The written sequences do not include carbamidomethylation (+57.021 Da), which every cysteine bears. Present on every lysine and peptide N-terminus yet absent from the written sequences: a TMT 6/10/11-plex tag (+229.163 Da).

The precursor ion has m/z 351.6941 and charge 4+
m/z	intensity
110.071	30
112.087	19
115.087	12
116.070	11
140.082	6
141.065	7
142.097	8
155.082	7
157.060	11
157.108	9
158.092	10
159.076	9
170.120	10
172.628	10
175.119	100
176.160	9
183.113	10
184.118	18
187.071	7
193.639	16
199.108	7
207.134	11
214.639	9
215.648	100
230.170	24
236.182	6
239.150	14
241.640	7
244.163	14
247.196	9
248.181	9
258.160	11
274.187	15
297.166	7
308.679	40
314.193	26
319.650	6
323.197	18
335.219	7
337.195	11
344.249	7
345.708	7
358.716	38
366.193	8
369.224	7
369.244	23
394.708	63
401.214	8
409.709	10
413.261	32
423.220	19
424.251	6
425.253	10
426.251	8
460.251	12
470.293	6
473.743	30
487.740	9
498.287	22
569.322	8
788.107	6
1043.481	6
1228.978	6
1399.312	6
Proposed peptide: REASDGEVRR [confident]
Molecular formula: C53[13C]4H99N20[15N]O20 | Monoisotopic mass: 1402.7480 Da | Matched intensity: 56% | Bonds covered: 8 of 9 | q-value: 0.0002 | Species: Homo sapiens | Residues whose order the peaks leave open: V8-R9
Peak annotations: 175.119 is y1, 215.648 is y3++, 308.679 is y5++, 366.193 is y6++, 409.709 is y7++, 193.639 is b1++, 258.160 is b2++, 337.195 is b4++, 394.708 is b5++, 423.220 is b6++, 487.740 is b7++, 157.108 is y1-H2O, 158.092 is y1-NH3, 314.193 is y2-NH3, 413.261 is y3-NH3, 207.134 is y3-NH3++, 498.287 is b2-NH3, 569.322 is b3-NH3, 141.065 is int AS-H2O, 159.076 is int AS, 187.071 is int GE, 112.087 is R-NH3 immonium, 230.170 is tag ion

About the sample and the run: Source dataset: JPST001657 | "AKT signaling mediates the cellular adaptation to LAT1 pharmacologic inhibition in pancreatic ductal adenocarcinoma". Sample: Homo sapiens. Proteolysis: trypsin. Data were collected on Q Exactive.